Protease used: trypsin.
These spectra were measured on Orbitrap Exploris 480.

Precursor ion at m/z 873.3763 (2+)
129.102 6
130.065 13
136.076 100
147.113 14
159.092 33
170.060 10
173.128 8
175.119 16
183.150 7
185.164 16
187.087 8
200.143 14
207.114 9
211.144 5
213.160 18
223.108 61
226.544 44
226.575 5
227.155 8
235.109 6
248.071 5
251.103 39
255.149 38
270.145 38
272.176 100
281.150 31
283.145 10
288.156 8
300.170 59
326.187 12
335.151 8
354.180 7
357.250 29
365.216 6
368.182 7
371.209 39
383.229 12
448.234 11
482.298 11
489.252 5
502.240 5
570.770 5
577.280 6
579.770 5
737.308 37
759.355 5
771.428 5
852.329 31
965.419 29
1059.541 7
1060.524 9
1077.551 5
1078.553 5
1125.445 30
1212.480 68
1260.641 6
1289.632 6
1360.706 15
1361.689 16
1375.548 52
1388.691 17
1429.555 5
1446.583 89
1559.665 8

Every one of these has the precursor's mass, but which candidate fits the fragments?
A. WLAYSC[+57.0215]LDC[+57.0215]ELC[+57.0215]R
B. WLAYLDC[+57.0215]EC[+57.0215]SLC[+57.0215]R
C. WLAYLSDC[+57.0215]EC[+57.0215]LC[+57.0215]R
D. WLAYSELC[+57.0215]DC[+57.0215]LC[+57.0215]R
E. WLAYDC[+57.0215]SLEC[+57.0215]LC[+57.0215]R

Choice A (WLAYSC[+57.0215]LDC[+57.0215]ELC[+57.0215]R).

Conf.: firm
Fragment ions: 136.076 -> Imm-Y; 159.092 -> Imm-W; 175.119 -> y1; 207.114 -> int. AY-CO; 223.108 -> int. YS-CO; 235.109 -> int. AY; 248.071 -> int. SC[+57.0215]; 251.103 -> int. YS; 272.176 -> a2; 300.170 -> b2; 335.151 -> y2; 371.209 -> b3; 448.234 -> y3; 577.280 -> y4; 737.308 -> y5; 852.329 -> y6; 965.419 -> y7; 1125.445 -> y8; 1212.480 -> y9; 1375.548 -> y10; 1429.555 -> y11-NH3; 1446.583 -> y11; 1559.665 -> y12